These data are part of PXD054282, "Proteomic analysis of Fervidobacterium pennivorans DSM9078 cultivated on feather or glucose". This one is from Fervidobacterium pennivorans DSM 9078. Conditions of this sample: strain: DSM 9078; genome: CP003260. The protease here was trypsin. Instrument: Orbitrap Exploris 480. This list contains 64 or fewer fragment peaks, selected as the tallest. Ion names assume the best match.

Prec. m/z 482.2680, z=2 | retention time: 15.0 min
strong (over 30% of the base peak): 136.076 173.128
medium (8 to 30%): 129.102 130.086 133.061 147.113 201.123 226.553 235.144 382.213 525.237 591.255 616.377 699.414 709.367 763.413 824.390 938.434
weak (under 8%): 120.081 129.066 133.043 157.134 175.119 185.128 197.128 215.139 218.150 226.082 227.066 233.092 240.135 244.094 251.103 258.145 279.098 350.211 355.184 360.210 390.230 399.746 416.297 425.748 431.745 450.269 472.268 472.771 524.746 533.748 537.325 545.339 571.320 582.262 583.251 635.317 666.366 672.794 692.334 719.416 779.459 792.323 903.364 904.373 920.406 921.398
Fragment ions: 147.113 [y1]; 416.297 [y3]; 545.339 [y4]; 616.377 [y5]; 763.413 [y6]; 382.213 [y6^2+]; 431.745 [y7^2+]; 201.123 [b2]; 129.102 [y1-H2O]; 130.086 [y1-NH3]; 699.414 [y6-CH4SO]; 350.211 [y6-CH4SO^2+]; 399.746 [y7-CH4SO^2+]; 173.128 [a2]; 450.269 [parent-CH4SO^2+]
Proposed peptide: TVM[+15.9949]AEIRK, probability 99%
Modifications: oxidation on M3
Elemental formula: C40H74N12O13S
Calculated mass: 962.5219 Da
Mass error: -0.5 ppm
Share of listed intensity explained: 36%
Bonds covered: 6 of 7
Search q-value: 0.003
From protein: Pyridoxal 5'-phosphate synthase subunit PdxS (pdxS, H9UEX8)
Organism: Fervidobacterium pennivorans
Measured neutral mass: 962.521 Da
Order not shown by the fragments: I6-R7